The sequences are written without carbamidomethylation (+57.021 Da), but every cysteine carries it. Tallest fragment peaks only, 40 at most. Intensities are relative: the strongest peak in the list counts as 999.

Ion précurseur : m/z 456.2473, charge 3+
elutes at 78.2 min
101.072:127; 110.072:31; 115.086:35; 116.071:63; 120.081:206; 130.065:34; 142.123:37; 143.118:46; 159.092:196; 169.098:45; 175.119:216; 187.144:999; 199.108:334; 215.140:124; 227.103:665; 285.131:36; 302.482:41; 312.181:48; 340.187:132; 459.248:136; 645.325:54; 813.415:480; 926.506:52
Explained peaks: 175.119 -> y1 +R, 312.181 -> y2 +H, 459.248 -> y3 +F, 645.325 -> y4 +W, 813.415 -> y6 +PA, 926.506 -> y7 +L, 215.140 -> b2 +TL, 187.144 -> a2, 169.098 -> internal PA, 199.108 -> internal PE-28, 227.103 -> internal PE, 340.187 -> internal LPE, 110.072 -> imm. H, 120.081 -> imm. F, 159.092 -> imm. W
Rank 1: TLPELPAWFHR, probability 99%
Modified residues: none | Chemical formula: C66H95N17O15 | Precursor mass error: +0.5 ppm | Matched intensity: 90% | Bonds covered: 7 of 10 | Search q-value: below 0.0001 | Neutral mass: 1365.720 Da | Order not fixed by the main ion series: T1-L2, P3-E4, P6-A7

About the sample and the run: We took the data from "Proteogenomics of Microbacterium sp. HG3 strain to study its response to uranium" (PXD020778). The biological material was derived from Microbacterium sp. Sample conditions: strain: HG3. For digestion, trypsin was used. Spectra were acquired on Q Exactive HF.